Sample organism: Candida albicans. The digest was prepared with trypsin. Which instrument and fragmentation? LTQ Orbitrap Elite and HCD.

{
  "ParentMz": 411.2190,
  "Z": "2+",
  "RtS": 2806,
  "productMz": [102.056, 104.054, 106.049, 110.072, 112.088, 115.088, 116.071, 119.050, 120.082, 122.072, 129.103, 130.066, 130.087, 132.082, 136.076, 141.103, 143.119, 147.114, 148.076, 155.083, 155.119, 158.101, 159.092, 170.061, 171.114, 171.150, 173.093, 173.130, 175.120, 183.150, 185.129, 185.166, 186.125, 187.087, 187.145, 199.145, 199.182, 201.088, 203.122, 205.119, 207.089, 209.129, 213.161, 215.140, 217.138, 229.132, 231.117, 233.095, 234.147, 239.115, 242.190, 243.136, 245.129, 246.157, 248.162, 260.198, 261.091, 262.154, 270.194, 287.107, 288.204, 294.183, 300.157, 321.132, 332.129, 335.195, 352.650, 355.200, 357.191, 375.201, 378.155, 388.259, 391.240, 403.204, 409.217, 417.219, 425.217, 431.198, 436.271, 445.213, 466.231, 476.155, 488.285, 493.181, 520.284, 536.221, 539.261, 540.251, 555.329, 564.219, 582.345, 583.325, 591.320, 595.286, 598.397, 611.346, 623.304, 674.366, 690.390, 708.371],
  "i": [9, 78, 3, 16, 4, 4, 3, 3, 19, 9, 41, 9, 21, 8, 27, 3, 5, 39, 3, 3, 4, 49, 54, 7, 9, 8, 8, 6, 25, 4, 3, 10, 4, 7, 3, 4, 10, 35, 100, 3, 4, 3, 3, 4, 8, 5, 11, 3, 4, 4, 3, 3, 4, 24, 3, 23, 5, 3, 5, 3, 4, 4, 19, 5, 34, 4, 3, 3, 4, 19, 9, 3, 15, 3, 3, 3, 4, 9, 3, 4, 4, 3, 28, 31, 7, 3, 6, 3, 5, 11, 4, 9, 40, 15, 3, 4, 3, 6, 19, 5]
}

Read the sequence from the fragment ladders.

Precursor at m/z 411.2190 and 2+, hence neutral mass 820.423 Da.

y series from the C-terminal end, starting value H2O + H+ (19.018):
y1 147.114: +128.096 = K
y2 260.198: +113.084 = L/I
y3 391.240: +131.042 = M
y4 520.284: +129.044 = E
y5 591.320: +71.036 = A
y6 690.390: +99.070 = V
Mass difference, last y ion to MH+: 131.04 = M

b ions in order from the N-terminus, measured from a proton (1.007):
b2 231.117: +230.110 = possibly E + T, or M + V
b4 431.198: +200.081 = possibly A + E
Mass difference, last b ion to MH+ minus H2O: 372.22 = a gap that this step does not resolve

Sequence matched: MVAEMIK (theoretical mass 820.419 Da). Caveat: nothing in these steps tells L from I.

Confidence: 99%
Fragment assignments: 102.056 is imm E; 104.054 is imm M; 129.103 is y1-H2O; 130.087 is y1-NH3; 147.114 is y1; 203.122 is a2; 231.117 is b2; 260.198 is y2; 300.157 is int. VAE; 332.129 is int. AEM; 391.240 is y3; 403.204 is a4; 431.198 is b4; 445.213 is int. AEMI; 520.284 is y4; 591.320 is y5; 690.390 is y6